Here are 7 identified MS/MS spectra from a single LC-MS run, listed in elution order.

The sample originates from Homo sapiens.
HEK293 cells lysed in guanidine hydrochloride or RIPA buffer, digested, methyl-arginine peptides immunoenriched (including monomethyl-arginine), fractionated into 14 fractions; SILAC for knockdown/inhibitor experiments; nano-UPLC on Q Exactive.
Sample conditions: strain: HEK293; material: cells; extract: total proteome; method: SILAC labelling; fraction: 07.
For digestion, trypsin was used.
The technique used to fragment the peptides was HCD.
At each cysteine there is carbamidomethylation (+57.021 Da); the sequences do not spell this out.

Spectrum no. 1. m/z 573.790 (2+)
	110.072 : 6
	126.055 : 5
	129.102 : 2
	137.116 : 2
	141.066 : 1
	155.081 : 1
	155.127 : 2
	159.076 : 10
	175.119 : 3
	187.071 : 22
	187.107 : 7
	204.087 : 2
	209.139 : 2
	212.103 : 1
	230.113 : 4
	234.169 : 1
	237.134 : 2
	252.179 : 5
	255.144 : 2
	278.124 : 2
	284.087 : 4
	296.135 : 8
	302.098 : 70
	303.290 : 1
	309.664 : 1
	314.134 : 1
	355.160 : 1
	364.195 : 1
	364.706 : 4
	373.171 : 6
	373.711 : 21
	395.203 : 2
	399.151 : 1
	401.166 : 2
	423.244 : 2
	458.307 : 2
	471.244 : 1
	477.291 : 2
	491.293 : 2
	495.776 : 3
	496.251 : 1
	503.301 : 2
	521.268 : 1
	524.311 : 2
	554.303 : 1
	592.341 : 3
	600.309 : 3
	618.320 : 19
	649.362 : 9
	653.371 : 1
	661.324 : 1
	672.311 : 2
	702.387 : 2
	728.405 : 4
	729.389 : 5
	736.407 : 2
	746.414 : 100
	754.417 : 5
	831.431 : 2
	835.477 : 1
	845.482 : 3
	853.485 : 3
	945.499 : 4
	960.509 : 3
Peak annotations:
- y4, 491.293
- y5 +T, 592.341
- y6 +G, 649.362
- y7 +P, 746.414
- y7++, 373.711
- y8 +V, 845.482
- y8++, 423.244
- y9 +D, 960.509
- b2 +DA, 187.071
- b3 +D, 302.098
- b4 +V, 401.166
- y1-H2O, 129.102
- y7-H2O, 728.405
- y7-NH3, 729.389
- y7-H2O++, 364.706
- b3-H2O, 284.087
- a2, 159.076
- a4, 373.171
- internal PG, 155.081
- internal PGTSTR, 600.309
Rank 1: DADVPGTSTRK
Assignment confidence: confident
Formula: C46H79N15O19
Explained intensity: 69%
Cleavages seen: 6 of 10

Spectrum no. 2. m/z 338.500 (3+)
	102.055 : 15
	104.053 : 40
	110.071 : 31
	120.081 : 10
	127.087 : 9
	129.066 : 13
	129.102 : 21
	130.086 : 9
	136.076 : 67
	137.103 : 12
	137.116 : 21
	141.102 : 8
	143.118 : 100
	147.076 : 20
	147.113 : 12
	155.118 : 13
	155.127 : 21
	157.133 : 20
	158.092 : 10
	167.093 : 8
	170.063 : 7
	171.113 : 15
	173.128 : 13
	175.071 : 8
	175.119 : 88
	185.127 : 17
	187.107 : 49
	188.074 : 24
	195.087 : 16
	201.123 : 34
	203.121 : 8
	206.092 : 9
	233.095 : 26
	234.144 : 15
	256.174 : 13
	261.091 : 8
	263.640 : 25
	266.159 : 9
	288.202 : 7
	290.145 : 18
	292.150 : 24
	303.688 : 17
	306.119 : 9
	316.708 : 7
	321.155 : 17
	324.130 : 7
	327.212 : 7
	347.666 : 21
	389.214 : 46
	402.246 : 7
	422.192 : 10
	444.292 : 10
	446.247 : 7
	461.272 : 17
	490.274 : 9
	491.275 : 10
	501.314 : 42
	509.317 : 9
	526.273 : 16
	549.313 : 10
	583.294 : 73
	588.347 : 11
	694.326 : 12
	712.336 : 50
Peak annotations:
- y1 +R, 175.119
- y2 +D, 290.145
- y3 +V, 389.214
- y4 +H, 526.273
- y4++, 263.640
- y5 +G, 583.294
- y5++, 292.150
- y6 +E, 712.336
- y7++ +M, 422.192
- b2 +AV, 171.113
- y1-NH3, 158.092
- y6-H2O, 694.326
- y6-H2O++, 347.666
- a2, 143.118
- internal GH-CO, 167.093
- internal GH, 195.087
- internal ME-CO, 233.095
- internal ME, 261.091
- internal EGH-H2O, 306.119
- internal EGH, 324.130
- imm(E), 102.055
- imm(M), 104.053
- imm(H), 110.071
Rank 1: AVMEGHVDR
Assignment confidence: confident
Formula: C41H68N14O14S
Explained intensity: 51%
Cleavages seen: 7 of 8

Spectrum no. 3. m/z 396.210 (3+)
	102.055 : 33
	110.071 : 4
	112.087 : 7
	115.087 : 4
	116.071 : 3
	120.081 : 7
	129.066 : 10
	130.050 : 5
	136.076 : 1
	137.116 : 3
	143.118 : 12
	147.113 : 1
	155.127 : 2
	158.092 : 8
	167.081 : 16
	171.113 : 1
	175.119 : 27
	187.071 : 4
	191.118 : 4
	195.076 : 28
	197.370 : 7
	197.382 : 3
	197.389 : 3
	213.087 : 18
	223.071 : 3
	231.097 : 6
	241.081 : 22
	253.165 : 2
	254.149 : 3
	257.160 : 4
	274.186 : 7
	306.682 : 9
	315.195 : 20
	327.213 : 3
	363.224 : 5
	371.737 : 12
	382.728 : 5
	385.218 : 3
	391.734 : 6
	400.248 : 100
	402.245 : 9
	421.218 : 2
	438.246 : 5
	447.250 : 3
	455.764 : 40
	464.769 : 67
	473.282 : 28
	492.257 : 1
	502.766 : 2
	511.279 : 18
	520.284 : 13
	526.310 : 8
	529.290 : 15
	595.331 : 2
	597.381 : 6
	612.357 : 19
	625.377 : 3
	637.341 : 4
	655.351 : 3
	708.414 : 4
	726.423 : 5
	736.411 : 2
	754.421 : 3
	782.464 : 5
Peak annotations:
- y1 +R, 175.119
- y2 +V, 274.186
- y3 +Q, 402.245
- y4 +A, 473.282
- y5++ +R, 315.195
- y6++ +L, 371.737
- y7++ +G, 400.248
- y8++ +E, 464.769
- y9++ +E, 529.290
- y1-NH3, 158.092
- y2-NH3, 257.160
- y3-NH3, 385.218
- y5-NH3, 612.357
- y5-NH3++, 306.682
- y6-NH3++, 363.224
- y7-NH3, 782.464
- y7-NH3++, 391.734
- y8-H2O++, 455.764
- y9-H2O++, 520.284
- b2-H2O, 241.081
- a1, 102.055
- a2, 231.097
- internal GL-CO, 143.118
- internal GL, 171.113
- internal EG, 187.071
- internal GLR, 327.213
- imm(R-NH3), 112.087
Rank 1: EEEGLRAQVR
Assignment confidence: confident
Formula: C48H83N17O18
Explained intensity: 70%
Cleavages seen: 9 of 9

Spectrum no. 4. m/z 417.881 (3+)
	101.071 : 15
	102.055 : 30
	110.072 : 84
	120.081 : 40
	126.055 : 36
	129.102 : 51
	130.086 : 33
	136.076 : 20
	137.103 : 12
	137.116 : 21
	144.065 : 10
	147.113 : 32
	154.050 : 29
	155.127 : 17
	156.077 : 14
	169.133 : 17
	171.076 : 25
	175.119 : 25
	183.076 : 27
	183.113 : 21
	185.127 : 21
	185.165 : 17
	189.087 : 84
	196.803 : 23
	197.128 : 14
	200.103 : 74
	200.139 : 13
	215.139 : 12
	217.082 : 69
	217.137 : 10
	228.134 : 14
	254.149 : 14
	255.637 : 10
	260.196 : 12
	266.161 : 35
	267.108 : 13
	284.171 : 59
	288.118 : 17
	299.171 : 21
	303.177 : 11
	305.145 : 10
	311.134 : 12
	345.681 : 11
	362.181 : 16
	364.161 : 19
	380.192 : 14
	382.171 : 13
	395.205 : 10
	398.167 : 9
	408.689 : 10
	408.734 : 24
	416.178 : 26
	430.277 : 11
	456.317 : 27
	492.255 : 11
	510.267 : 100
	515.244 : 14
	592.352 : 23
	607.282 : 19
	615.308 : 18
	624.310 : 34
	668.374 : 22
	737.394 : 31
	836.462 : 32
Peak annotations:
- y1 +K, 147.113
- y2 +H, 284.171
- y4 +PE, 510.267
- y4++, 255.637
- y5 +N, 624.310
- y6 +L, 737.394
- y7 +V, 836.462
- b2 +SE, 217.082
- b3 +A, 288.118
- b4 +Q, 416.178
- b5 +V, 515.244
- y1-H2O, 129.102
- y1-NH3, 130.086
- y2-H2O, 266.161
- y3-H2O, 395.205
- y4-H2O, 492.255
- y5-NH3, 607.282
- b4-H2O, 398.167
- a2, 189.087
- internal AQ, 200.103
- internal QV-CO, 200.139
- internal QV, 228.134
- internal EH, 267.108
- internal AQV, 299.171
- internal PEH, 364.161
- imm(Q), 101.071
- imm(E), 102.055
- imm(H), 110.072
Rank 1: SEAQVLNPEHK
Assignment confidence: confident
Formula: C53H86N16O19
Explained intensity: 59%
Cleavages seen: 8 of 10

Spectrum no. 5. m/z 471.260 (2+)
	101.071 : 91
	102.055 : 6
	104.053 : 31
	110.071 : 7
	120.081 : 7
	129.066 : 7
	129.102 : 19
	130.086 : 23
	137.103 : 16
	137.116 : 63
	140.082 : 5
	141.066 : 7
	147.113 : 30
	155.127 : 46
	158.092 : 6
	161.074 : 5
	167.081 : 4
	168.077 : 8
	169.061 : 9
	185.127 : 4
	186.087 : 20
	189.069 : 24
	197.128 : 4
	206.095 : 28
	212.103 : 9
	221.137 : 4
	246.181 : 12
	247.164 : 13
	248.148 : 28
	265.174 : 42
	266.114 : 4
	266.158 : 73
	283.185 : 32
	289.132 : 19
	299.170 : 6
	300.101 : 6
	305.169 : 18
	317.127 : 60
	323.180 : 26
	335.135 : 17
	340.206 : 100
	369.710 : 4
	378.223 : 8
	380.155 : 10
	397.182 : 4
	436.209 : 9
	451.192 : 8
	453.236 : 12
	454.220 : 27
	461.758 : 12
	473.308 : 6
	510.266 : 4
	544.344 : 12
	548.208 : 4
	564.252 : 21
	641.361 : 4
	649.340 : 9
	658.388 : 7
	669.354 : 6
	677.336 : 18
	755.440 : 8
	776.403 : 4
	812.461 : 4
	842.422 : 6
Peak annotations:
- y1 +K, 147.113
- y2 +V, 246.181
- y4 +NL, 473.308
- y5 +A, 544.344
- y6 +N, 658.388
- y7 +P, 755.440
- y7++, 378.223
- y8 +G, 812.461
- b2 +QG, 186.087
- b4 +PN, 397.182
- y1-H2O, 129.102
- y1-NH3, 130.086
- y6-NH3, 641.361
- y7-NH3++, 369.710
- b2-H2O, 168.077
- b2-NH3, 169.061
- b3-NH3, 266.114
- b4-NH3, 380.155
- b5-NH3, 451.192
- b6-H2O, 564.252
- b7-H2O, 677.336
- b8-H2O, 776.403
- a1, 101.071
- a2, 158.092
- parent-H2O++, 461.758
- internal ANL, 299.170
- internal PNANL, 510.266
Rank 1: QGPNANLVK picked at isotope +1
Assignment confidence: probable
Formula: C40H69N13O13
Explained intensity: 32%
Cleavages seen: 7 of 8

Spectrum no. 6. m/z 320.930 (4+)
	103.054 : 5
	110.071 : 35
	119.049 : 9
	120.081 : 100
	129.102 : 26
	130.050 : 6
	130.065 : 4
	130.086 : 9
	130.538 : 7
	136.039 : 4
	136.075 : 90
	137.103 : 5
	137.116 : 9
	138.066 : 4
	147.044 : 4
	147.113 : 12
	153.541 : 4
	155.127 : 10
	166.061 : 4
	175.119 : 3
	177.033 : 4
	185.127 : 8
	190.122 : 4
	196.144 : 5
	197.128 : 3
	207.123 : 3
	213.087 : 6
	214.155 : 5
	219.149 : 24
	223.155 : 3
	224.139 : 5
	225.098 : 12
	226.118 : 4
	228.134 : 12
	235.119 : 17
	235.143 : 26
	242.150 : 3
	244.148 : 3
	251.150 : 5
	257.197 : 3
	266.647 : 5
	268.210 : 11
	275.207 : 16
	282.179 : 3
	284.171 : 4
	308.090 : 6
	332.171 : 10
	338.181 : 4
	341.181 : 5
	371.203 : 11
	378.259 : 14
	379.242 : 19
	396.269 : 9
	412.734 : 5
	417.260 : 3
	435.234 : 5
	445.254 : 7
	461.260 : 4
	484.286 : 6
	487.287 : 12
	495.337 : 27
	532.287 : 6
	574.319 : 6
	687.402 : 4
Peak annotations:
- y1 +K, 147.113
- y2 +K, 275.207
- y4 +PD, 487.287
- y4++, 244.148
- y5 +S, 574.319
- y6 +L, 687.402
- y7++ +H, 412.734
- y8++ +P, 461.260
- y1-H2O, 129.102
- y1-NH3, 130.086
- y2-H2O, 257.197
- a2, 235.143
- internal PPH, 332.171
- internal HLS, 338.181
- internal PDK, 341.181
- internal PHLS, 435.234
- internal PPHL, 445.254
- internal PPHLS, 532.287
- imm(H), 110.071
- imm(Y), 136.075
Rank 1: YVPPHLSPDKK
Assignment confidence: confident
Formula: C60H93N15O16
Explained intensity: 41%
Cleavages seen: 7 of 10

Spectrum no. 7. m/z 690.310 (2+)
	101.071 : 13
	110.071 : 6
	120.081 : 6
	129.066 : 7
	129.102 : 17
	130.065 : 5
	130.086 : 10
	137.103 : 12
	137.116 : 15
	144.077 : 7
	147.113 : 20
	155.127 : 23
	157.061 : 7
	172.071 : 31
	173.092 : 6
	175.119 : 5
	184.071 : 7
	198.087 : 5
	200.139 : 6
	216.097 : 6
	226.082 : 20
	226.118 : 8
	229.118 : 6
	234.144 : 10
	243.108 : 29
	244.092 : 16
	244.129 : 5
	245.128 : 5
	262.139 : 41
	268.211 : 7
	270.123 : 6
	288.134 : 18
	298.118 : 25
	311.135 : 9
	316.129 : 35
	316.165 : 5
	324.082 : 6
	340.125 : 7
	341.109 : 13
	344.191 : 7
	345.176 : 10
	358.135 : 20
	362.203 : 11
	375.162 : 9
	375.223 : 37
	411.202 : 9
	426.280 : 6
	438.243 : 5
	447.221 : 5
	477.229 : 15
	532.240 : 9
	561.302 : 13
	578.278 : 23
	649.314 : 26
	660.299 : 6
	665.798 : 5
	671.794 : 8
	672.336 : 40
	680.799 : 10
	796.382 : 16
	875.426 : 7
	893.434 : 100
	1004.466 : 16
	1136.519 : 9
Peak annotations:
- y1 +K, 147.113
- y2 +S, 234.144
- y3 +Q, 362.203
- y4 +D, 477.229
- y5 +T, 578.278
- y6 +A, 649.314
- y7 +F, 796.382
- y8 +P, 893.434
- y8++, 447.221
- y10 +DQ, 1136.519
- b2 +NG, 172.071
- b3 +A, 243.108
- b4 +D, 358.135
- y1-H2O, 129.102
- y1-NH3, 130.086
- y3-H2O, 344.191
- y3-NH3, 345.176
- y8-H2O, 875.426
- y9-NH3, 1004.466
- b3-NH3, 226.082
- b4-H2O, 340.125
- b4-NH3, 341.109
- a2, 144.077
- internal GA, 129.066
- internal AT, 173.092
- internal QS-H2O, 198.087
- internal QS, 216.097
- internal QP, 226.118
- internal DQ, 244.092
- internal PF, 245.128
- internal PFA, 316.165
- internal PFATD, 532.240
- internal PFATDQ, 660.299
- imm(Q), 101.071
- imm(F), 120.081
Rank 1: NGADQPFATDQSK picked at isotope +1
Assignment confidence: probable
Formula: C57H87N17O23
Explained intensity: 58%
Cleavages seen: 11 of 12